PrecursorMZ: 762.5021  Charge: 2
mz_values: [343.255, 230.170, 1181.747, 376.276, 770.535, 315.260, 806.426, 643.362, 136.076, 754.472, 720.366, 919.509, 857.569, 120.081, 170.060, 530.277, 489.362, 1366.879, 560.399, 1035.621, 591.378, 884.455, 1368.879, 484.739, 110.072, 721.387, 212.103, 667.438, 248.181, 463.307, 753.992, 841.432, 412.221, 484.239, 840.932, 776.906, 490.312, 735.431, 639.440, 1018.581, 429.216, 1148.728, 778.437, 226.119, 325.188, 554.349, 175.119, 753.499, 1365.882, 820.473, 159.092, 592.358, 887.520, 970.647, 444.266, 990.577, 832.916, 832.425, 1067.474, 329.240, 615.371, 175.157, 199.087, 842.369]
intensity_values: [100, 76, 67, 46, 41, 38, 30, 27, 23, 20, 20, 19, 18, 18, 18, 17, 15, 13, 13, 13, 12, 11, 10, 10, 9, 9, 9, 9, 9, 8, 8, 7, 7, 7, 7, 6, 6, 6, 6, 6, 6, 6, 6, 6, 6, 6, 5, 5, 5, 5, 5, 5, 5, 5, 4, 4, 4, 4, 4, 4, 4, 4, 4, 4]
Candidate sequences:
1. (+229.16)-LPNLSPLAIK(+229.16) - very strong
Modifications: a TMT 6/10/11-plex tag on the N-terminus and a TMT 6/10/11-plex tag on K10
Calculated monoisotopic mass: 1522.9852 Da
Matched intensity: 56%
Backbone bonds with an ion: 7 of 9
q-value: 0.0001
Neutral mass: 1522.990 Da
What each peak is:
376.276 y1+
489.362 y2+
560.399 y3+
770.535 y5+
857.569 y6+
970.647 y7+
1181.747 y9+
591.378 y9++
343.255 b1+
554.349 b3+
667.438 b4+
754.472 b5+
1148.728 b9+
315.260 a1+
639.440 a4+
753.499 prec-H2O++
753.992 prec-NH3++
212.103 PN internal
325.188 PNL internal
412.221 PNLS internal
230.170 cleaved tag

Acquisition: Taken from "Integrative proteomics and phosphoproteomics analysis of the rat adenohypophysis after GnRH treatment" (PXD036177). The sample was obtained from Rattus norvegicus. The study asks how gonadotropin-releasing hormone (GnRH) stimulation changes protein abundance and protein phosphorylation in the rat adenohypophysis, in relation to FSH synthesis and secretion. Male rats received a GnRH analog (gonadorelin) or served as negative controls, three pooled replicates per group. Samples were TMT-labelled, combined, fractionated by high-pH HPLC and analysed for the proteome and an IMAC-enriched phosphoproteome. The sample: material: adenohypophysis; multiplexed conditions: negative control and GnRH (gonadorelin) treated. Digestion protease: trypsin. Recorded with HCD fragmentation (instrument: Q Exactive HF).